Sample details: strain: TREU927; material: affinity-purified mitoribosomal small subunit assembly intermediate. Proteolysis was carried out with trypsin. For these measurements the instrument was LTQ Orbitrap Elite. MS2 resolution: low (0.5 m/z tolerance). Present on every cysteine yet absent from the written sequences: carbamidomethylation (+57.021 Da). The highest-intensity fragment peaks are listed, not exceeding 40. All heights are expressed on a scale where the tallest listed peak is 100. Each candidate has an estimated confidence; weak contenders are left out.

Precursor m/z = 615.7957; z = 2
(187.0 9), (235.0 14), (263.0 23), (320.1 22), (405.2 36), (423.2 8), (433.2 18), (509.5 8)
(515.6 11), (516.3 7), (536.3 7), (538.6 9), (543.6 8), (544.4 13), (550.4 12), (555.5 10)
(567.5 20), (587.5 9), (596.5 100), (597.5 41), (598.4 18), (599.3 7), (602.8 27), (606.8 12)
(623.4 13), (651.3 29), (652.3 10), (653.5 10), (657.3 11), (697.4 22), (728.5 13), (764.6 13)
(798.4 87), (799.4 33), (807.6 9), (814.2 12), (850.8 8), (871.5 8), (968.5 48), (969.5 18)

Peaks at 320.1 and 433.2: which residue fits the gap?
Delta = 113.1; match: leucine or isoleucine (L/I) (residue mass 113.1).

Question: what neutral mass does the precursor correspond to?
M = (m/z − 1.00728) × 2 = 1229.577 Da.

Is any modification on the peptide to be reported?
None.

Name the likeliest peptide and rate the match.
1. MMGITSSFQTK - 99%

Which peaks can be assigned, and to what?
* 697.4 = y6
* 798.4 = y7 +T
* 968.5 = y9 +GI
* 550.4 = y10²⁺ +M
* 263.0 = b2 +MM
* 320.1 = b3 +G
* 433.2 = b4 +I
* 516.3 = b5-H2O
* 235.0 = a2
* 405.2 = a4
* 606.8 = precursor-H2O²⁺
* 799.4 = y7 isotope
* 969.5 = y9 isotope

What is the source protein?
PROP1-like PPR domain-containing protein (TB927.1.2990, Q4GYS4), residues 724 to 734.